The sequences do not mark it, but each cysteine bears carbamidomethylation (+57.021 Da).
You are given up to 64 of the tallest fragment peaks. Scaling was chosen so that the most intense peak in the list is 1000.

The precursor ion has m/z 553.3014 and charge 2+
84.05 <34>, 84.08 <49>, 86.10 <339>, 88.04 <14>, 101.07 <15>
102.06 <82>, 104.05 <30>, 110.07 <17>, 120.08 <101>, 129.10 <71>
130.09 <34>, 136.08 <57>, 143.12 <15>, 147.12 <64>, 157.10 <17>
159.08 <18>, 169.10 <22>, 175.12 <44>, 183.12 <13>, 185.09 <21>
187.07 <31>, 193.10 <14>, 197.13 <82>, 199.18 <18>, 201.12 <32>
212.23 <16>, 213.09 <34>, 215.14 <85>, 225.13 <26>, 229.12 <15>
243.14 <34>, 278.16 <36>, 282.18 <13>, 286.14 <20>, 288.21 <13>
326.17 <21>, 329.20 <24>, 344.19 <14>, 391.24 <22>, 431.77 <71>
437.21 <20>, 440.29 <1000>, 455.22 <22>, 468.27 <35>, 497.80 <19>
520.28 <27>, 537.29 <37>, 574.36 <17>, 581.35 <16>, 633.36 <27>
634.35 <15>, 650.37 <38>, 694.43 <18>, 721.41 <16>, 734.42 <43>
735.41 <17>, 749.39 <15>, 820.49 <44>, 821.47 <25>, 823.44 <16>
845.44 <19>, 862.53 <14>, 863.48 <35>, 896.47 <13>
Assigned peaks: y1 +K at 147.12, y2 +M at 278.16, y3 +I at 391.24, y4 +E at 520.28, y5 +L at 633.36, y6 +T at 734.42, y7 +E at 863.48, b2 +EL at 243.14, y1-H2O at 129.10, y1-NH3 at 130.09, y7-H2O at 845.44, b2-H2O at 225.13, b4-H2O at 455.22, a1 at 102.06, a2 at 215.14, a3 at 344.19, imm E-H2O at 84.05, imm K-NH3 at 84.08, imm L/I at 86.10, imm M at 104.05
Best candidate: ELETLEIMK
P(correct): 0.95
Close rivals: -
PTMs: none; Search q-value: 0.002; Protein: Pyruvate dehydrogenase phosphatase regulatory subunit, mitochondrial (PDPR, Q8NCN5); Residues: 345-353; Organism: Homo sapiens; Neutral mass: 1104.588 Da; Termini: one end was not made by the enzyme

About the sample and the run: Source species: Homo sapiens. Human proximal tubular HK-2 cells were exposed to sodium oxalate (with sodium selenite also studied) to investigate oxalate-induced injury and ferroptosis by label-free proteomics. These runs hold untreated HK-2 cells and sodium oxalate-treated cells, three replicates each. Conditions of this sample: strain: HK-2; material: cells. Digestion was done with trypsin. Acquired on Q Exactive with HCD.